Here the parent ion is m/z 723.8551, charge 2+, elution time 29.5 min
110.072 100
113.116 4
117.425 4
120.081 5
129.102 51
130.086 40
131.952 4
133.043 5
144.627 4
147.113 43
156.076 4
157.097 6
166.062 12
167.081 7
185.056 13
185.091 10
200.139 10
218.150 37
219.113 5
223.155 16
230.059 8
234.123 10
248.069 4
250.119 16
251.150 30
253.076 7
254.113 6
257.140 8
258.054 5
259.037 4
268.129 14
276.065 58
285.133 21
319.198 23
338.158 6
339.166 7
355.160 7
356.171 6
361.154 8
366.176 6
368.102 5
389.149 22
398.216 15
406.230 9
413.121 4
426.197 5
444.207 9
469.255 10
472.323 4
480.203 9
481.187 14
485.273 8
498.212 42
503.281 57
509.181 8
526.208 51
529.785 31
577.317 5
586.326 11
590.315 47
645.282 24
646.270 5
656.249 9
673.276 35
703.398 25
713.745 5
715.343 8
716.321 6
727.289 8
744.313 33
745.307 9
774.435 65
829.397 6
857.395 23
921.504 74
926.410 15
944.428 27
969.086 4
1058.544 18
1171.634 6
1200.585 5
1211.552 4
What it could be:
- C[Carbamidomethyl]DLHFAISPSTAK (very strong)
Formula: C63H99N17O20S
Cleavages seen: 11 of 12
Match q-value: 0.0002
Measured neutral mass: 1445.696 Da
Peak assignments: Imm-H = 110.072, Imm-F = 120.081, y(1)-H2O = 129.102, y(1)-NH3 = 130.086, a(1) = 133.043, y(1) = 147.113, internal SP-CO = 157.097, internal SP-H2O = 167.081, internal SP = 185.091, y(2)-H2O = 200.139, y(2) = 218.150, internal FA = 219.113, internal LH-CO = 223.155, a(2) = 248.069, internal LH = 251.150, internal HF-CO = 257.140, b(2)-H2O = 258.054, b(2) = 276.065, internal HF = 285.133, y(3) = 319.198, internal HFA = 356.171, a(3) = 361.154, internal DLH = 366.176, b(3) = 389.149, internal LHF = 398.216, y(4) = 406.230, internal LHFA = 469.255, y(5)-H2O = 485.273, a(4) = 498.212, y(5) = 503.281, b(4) = 526.208, y(10) 2+ = 529.785, y(11)-H2O 2+ = 577.317, y(11) 2+ = 586.326, y(6) = 590.315, a(5) = 645.282, b(5) = 673.276, y(7) = 703.398, prec-NH3 2+ = 715.343, a(6) = 716.321, b(6) = 744.313, y(8) = 774.435, a(7) = 829.397, b(7) = 857.395, y(9) = 921.504, b(8)-H2O = 926.410, b(8) = 944.428, b(11)-H2O = 1211.552

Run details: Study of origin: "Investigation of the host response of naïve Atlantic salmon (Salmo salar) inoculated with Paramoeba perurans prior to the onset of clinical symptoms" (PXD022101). The sample comes from Salmo salar. Serum diluted in Tris/SDS buffer, reduced with DTT, FASP clean-up, iodoacetamide alkylation, trypsin digestion, C18 StageTip desalting; 60 min C18 nanoLC gradient, Q Exactive data-dependent top-12 HCD, label-free. Digested with trypsin. Fragmentation: HCD; instrument: Q Exactive.